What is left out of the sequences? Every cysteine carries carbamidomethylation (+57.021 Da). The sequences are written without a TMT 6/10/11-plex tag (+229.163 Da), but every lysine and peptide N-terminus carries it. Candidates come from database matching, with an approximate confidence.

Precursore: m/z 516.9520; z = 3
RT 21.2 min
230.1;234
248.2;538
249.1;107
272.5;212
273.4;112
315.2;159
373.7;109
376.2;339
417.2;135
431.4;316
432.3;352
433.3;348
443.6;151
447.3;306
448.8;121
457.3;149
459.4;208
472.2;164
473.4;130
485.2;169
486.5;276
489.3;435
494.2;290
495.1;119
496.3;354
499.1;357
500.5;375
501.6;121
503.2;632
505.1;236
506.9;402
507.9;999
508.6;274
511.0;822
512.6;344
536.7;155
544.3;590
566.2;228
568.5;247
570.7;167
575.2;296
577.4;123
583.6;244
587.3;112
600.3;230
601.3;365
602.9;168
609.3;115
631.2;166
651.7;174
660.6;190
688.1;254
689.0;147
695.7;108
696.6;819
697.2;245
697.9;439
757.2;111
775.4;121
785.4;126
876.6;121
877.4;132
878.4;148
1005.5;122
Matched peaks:
376.2: y1 +K
447.3: y2 +A
544.3: y3 +P
631.2: y4 +S
775.4: y6 +SG
431.4: b5++
1005.5: b7 +GS
503.2: b7++
587.3: b9++ +PA
511.0: prec-H2O+++
Proposed peptide: RCPMSGSPAK (near certain)
Mods: only the fixed ones | Formula: C59[13C]8H115N17[15N]2O18S2 | Monoisotopic mass: 1547.8318 Da | Mass error: +1.5 ppm | Bond coverage: 6 of 9 | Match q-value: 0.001 | Source protein: Mitogen-activated protein kinase kinase kinase kinase 3 (MAP4K3, Q8IVH8) | Taxon: Homo sapiens | Precursor neutral mass: 1547.834 Da

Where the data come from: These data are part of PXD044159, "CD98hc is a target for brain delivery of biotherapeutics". Species of origin: Homo sapiens. Proteins were subjected to digestion with trypsin. Data were collected with CID fragmentation on Orbitrap Fusion. Fragment m/z values are accurate only to about 0.5.